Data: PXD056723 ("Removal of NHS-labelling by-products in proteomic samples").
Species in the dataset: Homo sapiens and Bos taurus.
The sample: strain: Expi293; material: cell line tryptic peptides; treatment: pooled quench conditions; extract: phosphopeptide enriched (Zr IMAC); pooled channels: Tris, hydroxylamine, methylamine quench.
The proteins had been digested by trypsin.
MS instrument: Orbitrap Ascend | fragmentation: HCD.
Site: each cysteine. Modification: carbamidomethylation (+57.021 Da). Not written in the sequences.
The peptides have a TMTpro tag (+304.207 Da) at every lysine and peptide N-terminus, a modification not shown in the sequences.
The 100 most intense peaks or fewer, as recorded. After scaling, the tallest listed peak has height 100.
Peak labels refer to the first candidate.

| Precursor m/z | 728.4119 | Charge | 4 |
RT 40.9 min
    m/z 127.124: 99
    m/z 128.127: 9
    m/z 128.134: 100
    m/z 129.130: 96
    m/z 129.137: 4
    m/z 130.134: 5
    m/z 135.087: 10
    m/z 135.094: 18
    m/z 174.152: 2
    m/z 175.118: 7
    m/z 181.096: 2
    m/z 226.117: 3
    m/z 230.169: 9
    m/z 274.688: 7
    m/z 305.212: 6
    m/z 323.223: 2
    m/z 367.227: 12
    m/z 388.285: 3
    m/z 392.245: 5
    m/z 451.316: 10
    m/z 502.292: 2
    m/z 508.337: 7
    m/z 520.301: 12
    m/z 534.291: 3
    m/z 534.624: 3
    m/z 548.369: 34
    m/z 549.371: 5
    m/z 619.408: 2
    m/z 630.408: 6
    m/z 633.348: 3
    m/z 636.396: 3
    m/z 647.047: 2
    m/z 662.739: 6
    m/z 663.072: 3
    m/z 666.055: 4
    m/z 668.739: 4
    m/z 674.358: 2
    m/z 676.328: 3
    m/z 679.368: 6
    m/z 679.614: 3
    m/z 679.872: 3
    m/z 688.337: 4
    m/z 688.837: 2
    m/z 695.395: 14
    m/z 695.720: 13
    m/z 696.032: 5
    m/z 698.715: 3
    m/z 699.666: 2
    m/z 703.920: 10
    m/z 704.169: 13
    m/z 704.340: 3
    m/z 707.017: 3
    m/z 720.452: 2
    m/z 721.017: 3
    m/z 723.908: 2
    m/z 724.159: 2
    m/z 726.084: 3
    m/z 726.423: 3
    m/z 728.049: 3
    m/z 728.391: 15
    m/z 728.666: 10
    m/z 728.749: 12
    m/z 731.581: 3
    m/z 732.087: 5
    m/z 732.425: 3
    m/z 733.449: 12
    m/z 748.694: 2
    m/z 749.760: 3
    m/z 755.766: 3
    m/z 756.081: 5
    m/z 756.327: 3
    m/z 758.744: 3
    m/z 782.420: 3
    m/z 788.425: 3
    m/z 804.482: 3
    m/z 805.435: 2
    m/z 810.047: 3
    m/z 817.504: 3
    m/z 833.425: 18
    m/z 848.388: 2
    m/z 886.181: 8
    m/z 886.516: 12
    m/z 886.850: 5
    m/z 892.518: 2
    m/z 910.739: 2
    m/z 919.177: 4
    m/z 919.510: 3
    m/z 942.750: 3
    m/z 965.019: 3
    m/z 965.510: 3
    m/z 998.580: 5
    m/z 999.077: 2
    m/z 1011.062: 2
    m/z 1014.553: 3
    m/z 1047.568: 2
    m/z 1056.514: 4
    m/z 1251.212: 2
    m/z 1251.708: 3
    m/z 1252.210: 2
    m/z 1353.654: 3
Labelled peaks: [(451.316, "y1"), (548.369, "y2"), (274.688, "y2++"), (619.408, "y3"), (720.452, "y4"), (817.504, "y5"), (674.358, "y11++"), (502.292, "b3++"), (1047.568, "b11++"), (698.715, "b11+++"), (788.425, "b14+++"), (998.580, "b11-H3PO4++"), (703.920, "precursor-H3PO4++++"), (723.908, "precursor-H2O++++"), (724.159, "precursor-NH3++++"), (305.212, "intact tag"), (127.124, "tag reporter"), (128.127, "tag reporter"), (128.134, "tag reporter"), (129.130, "tag reporter"), (129.137, "tag reporter"), (130.134, "tag reporter"), (549.371, "y2 13C"), (704.169, "precursor-H3PO4++++ 13C"), (999.077, "b11-H3PO4++ 13C")]
Top candidate: KVS[Phospho]KQEEASGGPTAPK (0.70) / KVSKQEEAS[Phospho]GGPTAPK (0.30)
The site of the modification is ambiguous.
Protein: Vasodilator-stimulated phosphoprotein (VASP, P50552)
Protein positions: 237-252